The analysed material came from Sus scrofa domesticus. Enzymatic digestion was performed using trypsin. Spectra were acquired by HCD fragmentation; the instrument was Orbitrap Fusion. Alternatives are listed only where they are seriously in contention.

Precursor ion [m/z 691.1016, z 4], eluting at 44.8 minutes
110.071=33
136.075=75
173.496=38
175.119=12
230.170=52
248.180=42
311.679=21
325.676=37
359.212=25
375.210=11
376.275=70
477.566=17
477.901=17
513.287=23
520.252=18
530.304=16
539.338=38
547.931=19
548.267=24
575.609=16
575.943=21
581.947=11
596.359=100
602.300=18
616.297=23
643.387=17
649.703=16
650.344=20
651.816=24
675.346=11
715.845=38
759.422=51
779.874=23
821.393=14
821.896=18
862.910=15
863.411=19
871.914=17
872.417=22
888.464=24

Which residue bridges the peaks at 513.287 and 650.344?
The two peaks differ by 137.057; this matches histidine (H), residue mass 137.059.

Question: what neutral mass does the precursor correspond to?
Neutral mass = 4 × (m/z − 1.00728) = 2760.377 Da.

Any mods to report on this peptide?
Yes. Reportable: a TMT 6/10/11-plex tag on the N-terminus and a TMT 6/10/11-plex tag on K20.

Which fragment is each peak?
596.359: y3
136.075: immonium Y
376.275: y1
230.170: cleaved tag
759.422: y4
539.338: y2
715.845: b11(2+)
325.676: b4(2+)
110.071: immonium H
359.212: b1
651.816: b10(2+)
888.464: y5
779.874: b12(2+)
616.297: b9(2+)
513.287: b3
872.417: b14-NH3(2+)
650.344: b4
821.896: b13-H2O(2+) M+1
520.252: b12(3+)
477.901: b11(3+) M+1
871.914: b14-H2O(2+)
477.566: b11(3+)
821.393: b13-H2O(2+)
375.210: b5(2+)

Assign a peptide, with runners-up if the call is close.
{"[+229.1629]-EPGHVEESHAQQTTLEYGYK[+229.1629]": 0.99}

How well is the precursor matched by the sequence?
The m/z calculates to 691.1013, so the error is +0.4 ppm.

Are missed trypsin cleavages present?
None present.